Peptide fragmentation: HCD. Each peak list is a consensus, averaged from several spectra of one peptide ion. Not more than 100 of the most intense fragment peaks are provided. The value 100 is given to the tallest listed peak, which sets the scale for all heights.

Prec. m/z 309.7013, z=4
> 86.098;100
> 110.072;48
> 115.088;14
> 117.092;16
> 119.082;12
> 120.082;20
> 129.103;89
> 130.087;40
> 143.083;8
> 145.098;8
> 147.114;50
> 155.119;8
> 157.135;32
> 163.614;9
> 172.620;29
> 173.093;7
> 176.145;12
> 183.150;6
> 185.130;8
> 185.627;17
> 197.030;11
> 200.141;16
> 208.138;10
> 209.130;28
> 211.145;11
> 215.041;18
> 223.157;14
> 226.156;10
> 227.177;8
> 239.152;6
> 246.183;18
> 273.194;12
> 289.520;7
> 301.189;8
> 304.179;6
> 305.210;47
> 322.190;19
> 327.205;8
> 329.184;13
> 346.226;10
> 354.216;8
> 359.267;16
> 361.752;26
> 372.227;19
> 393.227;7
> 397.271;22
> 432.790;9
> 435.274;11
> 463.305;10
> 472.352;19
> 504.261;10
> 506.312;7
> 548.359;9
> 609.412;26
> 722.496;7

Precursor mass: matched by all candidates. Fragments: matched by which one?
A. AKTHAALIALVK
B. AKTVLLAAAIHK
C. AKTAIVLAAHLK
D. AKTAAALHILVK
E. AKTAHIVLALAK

Selected: D, AKTAAALHILVK.

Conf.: 0.99
Assignments: 86.098 = immonium L/I | 129.103 = y1-18 | 147.114 = y1 | 110.072 = immonium H | 305.210 = y5^2 | 130.087 = y1-17 | 157.135 = AL-28 internal | 609.412 = y5 | 361.752 = y6^2 | 397.271 = y7^2 | 372.227 = b4 | 472.352 = y4 | 322.190 = ALH internal | 246.183 = y2 | 200.141 = b2 | 359.267 = y3 | 115.088 = AA-28 internal | 273.194 = a3 | 435.274 = ALHI internal | 463.305 = HILV internal | 346.226 = y10^3 | 432.790 = y8^2 | 143.083 = AA internal | 354.216 = b4-18 | 301.189 = b3 | 327.205 = AAAL internal | 185.130 = AL internal | 227.177 = IL internal | 145.098 = TA-28 internal | 173.093 = TA internal | 722.496 = y6 | 393.227 = AALH internal